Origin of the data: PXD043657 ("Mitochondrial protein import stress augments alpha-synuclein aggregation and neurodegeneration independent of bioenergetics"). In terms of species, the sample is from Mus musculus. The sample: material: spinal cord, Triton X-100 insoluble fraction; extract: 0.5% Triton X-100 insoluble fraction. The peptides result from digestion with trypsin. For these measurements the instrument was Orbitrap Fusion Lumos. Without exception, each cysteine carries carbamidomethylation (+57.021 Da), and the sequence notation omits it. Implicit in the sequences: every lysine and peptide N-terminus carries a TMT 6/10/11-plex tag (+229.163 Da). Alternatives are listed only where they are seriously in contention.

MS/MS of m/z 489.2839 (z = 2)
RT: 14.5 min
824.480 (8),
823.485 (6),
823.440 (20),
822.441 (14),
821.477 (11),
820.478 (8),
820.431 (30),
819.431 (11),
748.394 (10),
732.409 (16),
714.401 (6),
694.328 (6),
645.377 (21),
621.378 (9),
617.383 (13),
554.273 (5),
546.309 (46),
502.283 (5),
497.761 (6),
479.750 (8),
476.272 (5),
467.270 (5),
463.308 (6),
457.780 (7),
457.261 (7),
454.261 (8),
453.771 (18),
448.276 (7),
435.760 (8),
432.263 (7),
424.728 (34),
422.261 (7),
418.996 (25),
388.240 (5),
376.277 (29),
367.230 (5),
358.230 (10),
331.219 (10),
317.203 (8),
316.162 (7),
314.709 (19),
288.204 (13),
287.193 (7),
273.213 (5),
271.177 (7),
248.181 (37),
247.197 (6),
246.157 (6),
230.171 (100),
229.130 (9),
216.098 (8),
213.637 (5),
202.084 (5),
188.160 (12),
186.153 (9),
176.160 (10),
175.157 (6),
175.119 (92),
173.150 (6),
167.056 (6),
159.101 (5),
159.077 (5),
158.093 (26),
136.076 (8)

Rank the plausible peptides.
TTNVSAR
Confidence: 98%
Other possibilities: n/a

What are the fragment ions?
158.093,y1-NH3
175.119,y1
229.130,y2-NH3
230.171,tag ion
246.157,y2
316.162,y3-NH3
331.219,b1
432.263,b2
546.309,b3
617.383,a4
645.377,b4
714.401,b5-H2O
732.409,b5

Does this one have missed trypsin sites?
None present.

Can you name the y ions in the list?
y1 and y2.

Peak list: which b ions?
b1, b2, b3, b4 and b5.